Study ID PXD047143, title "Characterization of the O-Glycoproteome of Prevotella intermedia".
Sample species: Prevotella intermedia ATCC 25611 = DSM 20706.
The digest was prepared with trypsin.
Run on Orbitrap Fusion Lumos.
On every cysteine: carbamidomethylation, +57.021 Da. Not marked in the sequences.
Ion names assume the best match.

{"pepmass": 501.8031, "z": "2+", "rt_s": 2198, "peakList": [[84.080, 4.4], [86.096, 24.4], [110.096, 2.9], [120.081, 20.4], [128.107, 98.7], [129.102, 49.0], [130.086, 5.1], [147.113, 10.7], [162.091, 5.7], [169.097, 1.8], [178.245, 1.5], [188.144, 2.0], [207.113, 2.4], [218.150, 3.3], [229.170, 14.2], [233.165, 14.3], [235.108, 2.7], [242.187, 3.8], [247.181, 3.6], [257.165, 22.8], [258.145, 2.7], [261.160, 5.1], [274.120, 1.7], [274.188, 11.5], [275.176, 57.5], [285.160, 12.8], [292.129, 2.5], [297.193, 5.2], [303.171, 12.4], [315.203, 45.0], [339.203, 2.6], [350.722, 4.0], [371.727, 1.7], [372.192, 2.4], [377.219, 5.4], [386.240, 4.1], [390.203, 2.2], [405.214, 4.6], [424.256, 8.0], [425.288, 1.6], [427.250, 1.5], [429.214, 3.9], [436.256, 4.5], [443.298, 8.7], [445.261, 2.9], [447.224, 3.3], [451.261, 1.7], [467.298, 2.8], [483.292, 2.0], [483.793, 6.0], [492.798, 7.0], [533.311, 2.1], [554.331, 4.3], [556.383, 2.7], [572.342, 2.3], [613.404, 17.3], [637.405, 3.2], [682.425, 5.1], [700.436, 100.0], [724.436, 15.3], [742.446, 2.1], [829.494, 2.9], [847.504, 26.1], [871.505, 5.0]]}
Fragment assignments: 147.113 y1 +K, 218.150 y2 +A, 315.203 y3 +P, 443.298 y4 +K, 556.383 y5 +L, 613.404 y6 +G, 700.436 y7 +S, 350.722 y7++, 847.504 y8 +F, 424.256 y8++, 303.171 b2 +(+42.01)-LF, 390.203 b3 +S, 447.224 b4 +G, 129.102 y1-H2O, 130.086 y1-NH3, 297.193 y3-H2O, 425.288 y4-H2O, 682.425 y7-H2O, 829.494 y8-H2O, 285.160 b2-H2O, 372.192 b3-H2O, 429.214 b4-H2O, 128.107 a1, 275.176 a2, 492.798 precursor-H2O++, 169.097 internal PA, 207.113 internal FS-CO, 235.108 internal FS, 242.187 internal LK, 258.145 internal SGL, 274.120 internal FSG-H2O, 292.129 internal FSG, 386.240 internal SGLK, 405.214 internal FSGL, 84.080 imm K-NH3, 86.096 imm L/I, 120.081 imm F
Peptide matches: {"(+42.01)-LFSGLKPAK": 0.85}
Mods: acetylation on the N-terminus
Matched intensity: 79%
Bonds covered: 8 of 8
Stretches of unproven order: none